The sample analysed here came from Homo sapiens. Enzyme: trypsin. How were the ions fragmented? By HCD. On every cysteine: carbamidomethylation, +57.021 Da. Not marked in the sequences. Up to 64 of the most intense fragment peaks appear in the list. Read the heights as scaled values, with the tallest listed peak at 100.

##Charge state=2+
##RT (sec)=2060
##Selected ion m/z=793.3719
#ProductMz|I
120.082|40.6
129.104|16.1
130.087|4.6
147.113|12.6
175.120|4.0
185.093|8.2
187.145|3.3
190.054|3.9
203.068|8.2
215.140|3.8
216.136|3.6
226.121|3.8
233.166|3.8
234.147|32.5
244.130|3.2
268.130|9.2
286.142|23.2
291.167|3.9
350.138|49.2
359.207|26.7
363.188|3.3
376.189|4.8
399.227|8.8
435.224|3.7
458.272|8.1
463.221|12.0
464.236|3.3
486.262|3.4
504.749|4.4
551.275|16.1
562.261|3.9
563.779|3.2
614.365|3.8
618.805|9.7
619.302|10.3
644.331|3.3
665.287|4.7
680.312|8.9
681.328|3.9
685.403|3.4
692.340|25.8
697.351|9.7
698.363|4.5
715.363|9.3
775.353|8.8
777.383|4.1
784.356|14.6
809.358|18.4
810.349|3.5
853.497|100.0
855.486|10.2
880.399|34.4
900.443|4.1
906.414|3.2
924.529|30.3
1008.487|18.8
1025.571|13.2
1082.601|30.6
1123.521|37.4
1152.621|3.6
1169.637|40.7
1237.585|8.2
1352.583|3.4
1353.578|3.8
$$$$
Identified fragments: 147.113: y1 +K | 234.147: y2 +S | 363.188: y3 +Q(deam) | 464.236: y4 +T | 551.275: y5 +S | 680.312: y6 +E | 809.358: y7 +E | 880.399: y8 +A | 1008.487: y9 +K | 504.749: y9++ | 1123.521: y10 +D | 562.261: y10++ | 618.805: y11++ +I | 692.340: y12++ +F | 203.068: b2 +SD | 350.138: b3 +F | 463.221: b4 +I | 777.383: b7 +DKA | 906.414: b8 +E | 1352.583: b12 | 129.104: y1-H2O | 130.087: y1-NH3 | 216.136: y2-H2O | 435.224: a4 | 784.356: parent-H2O++ | 244.130: internal DK | 376.189: internal DFI | 120.082: imm F | 619.302: y11++ M+1 | 1353.578: b12 M+1
Candidate: SDFIDKAEESTQ(deam)SK
Confidence: very strong, 99%
Elemental formula: C66H104N16O29; Backbone bonds with an ion: 12 of 13; Protein's organism: Homo sapiens; Precursor neutral mass: 1584.729 Da; Order taken from the database: S1-D2